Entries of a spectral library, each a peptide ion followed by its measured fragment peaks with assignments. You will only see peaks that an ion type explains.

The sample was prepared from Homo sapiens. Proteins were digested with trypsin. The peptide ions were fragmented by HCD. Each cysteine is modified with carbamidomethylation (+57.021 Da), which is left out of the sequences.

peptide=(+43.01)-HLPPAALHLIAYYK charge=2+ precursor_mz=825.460
129.102: 286 <y1-H2O>
130.086: 136 <y1-NH3>
136.075: 329 <immonium Y>
147.112: 173 <y1>
153.076: 280 <a1>
181.072: 834 <b1>
223.155: 245 <int. LH-CO>
251.150: 370 <int. LH>
266.158: 114 <a2>
294.155: 668 <b2>
310.176: 74 <y2>
473.240: 46 <y3>
544.274: 105 <y4>
587.329: 94 <int. PPAALH>
603.357: 44 <int. PAALHL>
630.357: 170 <y11^2+>
657.364: 46 <y5>
678.885: 819 <y12^2+>
770.444: 89 <y6>
816.940: 48 <parent-NH3^2+>
907.490: 100 <y7>
1020.576: 50 <y8>
1259.713: 220 <y11>
1356.762: 999 <y12>
Posterior probability: 99%

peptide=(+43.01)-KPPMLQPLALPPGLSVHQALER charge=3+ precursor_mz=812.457
155.081: 29 <int. PG>
175.118: 43 <y1>
183.149: 22 <int. PL-CO>
211.143: 25 <int. PL>
252.134: 38 <b2-NH3>
282.180: 61 <int. PLA>
326.152: 25 <int. PPM>
365.217: 46 <int. LPPG>
377.202: 51 <y6^2+>
395.265: 25 <int. PLAL>
418.225: 24 <b7^2+>
439.236: 57 <int. PPML>
452.249: 22 <int. PPGLS>
470.247: 39 <y8^2+>
474.771: 16 <b8^2+>
488.282: 43 <y4>
526.792: 16 <y9^2+>
555.302: 24 <y10^2+>
567.292: 166 <int. PPMLQ>
603.831: 149 <y11^2+>
616.339: 77 <y5>
643.352: 22 <y12-H2O^2+>
643.850: 30 <y12-NH3^2+>
652.357: 999 <y12^2+>
708.895: 22 <y13^2+>
721.368: 23 <b6-NH3>
738.393: 44 <b6>
753.396: 130 <y6>
755.421: 198 <y21^3+>
852.466: 37 <y7>
939.498: 112 <y8>
948.530: 17 <b8>
961.550: 246 <y18-NH3^2+>
1002.544: 29 <b9-NH3>
1019.567: 57 <b9>
1052.588: 19 <y9>
1109.605: 74 <y10>
1115.625: 59 <b10-NH3>
1132.648: 65 <b10>
1206.654: 349 <y11>
1303.707: 292 <y12>
Posterior probability: 99%